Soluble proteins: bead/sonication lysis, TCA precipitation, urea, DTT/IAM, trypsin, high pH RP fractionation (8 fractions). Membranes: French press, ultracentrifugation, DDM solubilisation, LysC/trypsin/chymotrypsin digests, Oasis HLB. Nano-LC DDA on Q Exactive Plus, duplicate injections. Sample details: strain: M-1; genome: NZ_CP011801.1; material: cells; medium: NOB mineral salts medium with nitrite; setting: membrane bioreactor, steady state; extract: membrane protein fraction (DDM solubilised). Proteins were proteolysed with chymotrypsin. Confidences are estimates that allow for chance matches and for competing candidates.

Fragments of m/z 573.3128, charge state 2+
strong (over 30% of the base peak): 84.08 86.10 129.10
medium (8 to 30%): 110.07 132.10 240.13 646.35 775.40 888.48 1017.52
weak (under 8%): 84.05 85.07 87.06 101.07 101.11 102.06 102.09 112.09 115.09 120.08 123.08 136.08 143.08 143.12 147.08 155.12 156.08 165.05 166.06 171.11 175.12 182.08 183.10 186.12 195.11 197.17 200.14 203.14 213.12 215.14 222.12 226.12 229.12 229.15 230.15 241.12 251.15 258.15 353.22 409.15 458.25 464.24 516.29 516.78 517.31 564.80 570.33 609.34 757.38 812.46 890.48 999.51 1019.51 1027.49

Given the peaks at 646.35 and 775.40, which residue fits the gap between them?
The distance between the peaks is 129.05, which fits the residue mass of glutamate (E), 129.04.

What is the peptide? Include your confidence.
#1 KELEERSAAL (confidence 0.99)

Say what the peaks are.
ion	m/z
y1 +L	132.10
y2 +A	203.14
y5 +RSA	517.31
y6 +E	646.35
y7 +E	775.40
y8 +L	888.48
y9 +E	1017.52
b2 +KE	258.15
y9-H2O	999.51
b2-H2O	240.13
b2-NH3	241.12
b3-H2O	353.22
a1	101.11
a2	230.15
precursor-NH3++	564.80
imm(E-H2O)	84.05
imm(K-NH3)	84.08
imm(L/I)	86.10
imm(E)	102.06
imm(R-NH3)	112.09

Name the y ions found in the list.
y1, y2, y5, y6, y7, y8 and y9.

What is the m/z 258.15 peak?
m/z 258.15 is due to b2, that is, the first 2 residues (KE), charge 1+.